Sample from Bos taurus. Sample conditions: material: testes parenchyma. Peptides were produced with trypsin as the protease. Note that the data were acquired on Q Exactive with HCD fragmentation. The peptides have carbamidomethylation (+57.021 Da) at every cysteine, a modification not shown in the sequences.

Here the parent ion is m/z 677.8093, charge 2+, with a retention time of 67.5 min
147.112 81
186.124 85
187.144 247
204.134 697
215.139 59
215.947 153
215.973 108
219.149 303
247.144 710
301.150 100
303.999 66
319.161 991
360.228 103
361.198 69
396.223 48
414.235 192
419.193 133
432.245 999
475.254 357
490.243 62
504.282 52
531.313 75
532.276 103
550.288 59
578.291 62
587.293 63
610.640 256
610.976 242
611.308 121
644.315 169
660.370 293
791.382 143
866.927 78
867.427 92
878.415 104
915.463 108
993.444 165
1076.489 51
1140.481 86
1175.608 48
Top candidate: TLM[Oxidation]DSFGPEWR
P(correct): 90%
Theoretical neutral mass: 1353.6023 Da
Precursor error: +1.3 ppm
Share of listed intensity explained: 15%
Bonds covered: 8 of 10
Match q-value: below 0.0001
Protein: Translocase of outer mitochondrial membrane 34 (TOMM34, A0ABI0NLH2)
Species: Bos taurus
Precursor neutral mass: 1353.604 Da
Residues whose order the peaks leave open: T1-L2, W10-R11
Assigned peaks: 187.144 = a2+; 215.139 = b2+; 361.198 = y2+; 490.243 = y3+; 587.293 = y4+; 644.315 = y5+; 791.382 = y6+; 878.415 = y7+; 993.444 = y8+; 1140.481 = y9+